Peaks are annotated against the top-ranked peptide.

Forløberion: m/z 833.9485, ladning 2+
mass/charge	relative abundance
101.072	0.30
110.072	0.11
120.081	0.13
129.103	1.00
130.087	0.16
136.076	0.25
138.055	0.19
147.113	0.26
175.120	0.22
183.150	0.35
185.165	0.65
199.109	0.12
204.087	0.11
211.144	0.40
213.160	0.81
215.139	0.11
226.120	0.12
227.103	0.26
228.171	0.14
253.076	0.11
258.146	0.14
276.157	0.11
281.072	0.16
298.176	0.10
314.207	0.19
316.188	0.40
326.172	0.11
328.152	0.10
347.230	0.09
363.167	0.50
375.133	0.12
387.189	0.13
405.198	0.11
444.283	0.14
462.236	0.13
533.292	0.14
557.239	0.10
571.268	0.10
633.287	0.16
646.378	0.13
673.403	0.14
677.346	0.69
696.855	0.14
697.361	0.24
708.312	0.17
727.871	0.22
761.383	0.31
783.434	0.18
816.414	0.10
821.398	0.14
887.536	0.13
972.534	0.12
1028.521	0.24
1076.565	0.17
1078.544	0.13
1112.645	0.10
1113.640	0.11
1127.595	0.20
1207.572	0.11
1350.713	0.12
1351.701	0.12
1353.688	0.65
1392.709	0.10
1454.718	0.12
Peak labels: 110.072 immonium H | 129.103 y1-18 | 130.087 y1-17 | 147.113 y1 | 185.165 a2 | 213.160 b2 | 258.146 y2-18 | 276.157 y2 | 314.207 b3 | 326.172 int PEV | 328.152 int TPE | 387.189 y3-18 | 405.198 y3 | 533.292 y4 | 646.378 y5 | 677.346 y11^2+ | 708.312 int PEVNMH | 727.871 y12^2+ | 783.434 y6 | 1028.521 y8 | 1127.595 y9 | 1353.688 y11 | 1454.718 y12
Assignment: VLTPEVNMHIKEEK
Confidence: 0.99
Monoisotopic mass: 1665.8760 Da | Precursor error: +3.9 ppm | Intensity explained: 48% | Bond coverage: 10 of 13 | Protein match: UDP-glucuronosyltransferase 1A4 (UGT1A4, P22310) | Residues: 60-73 | Taxon: Homo sapiens | Observed mass: 1665.882 Da | Order not shown by the fragments: V1-L2, P4-E5, N7-M8

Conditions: Organism: Homo sapiens. Acquired with HCD fragmentation.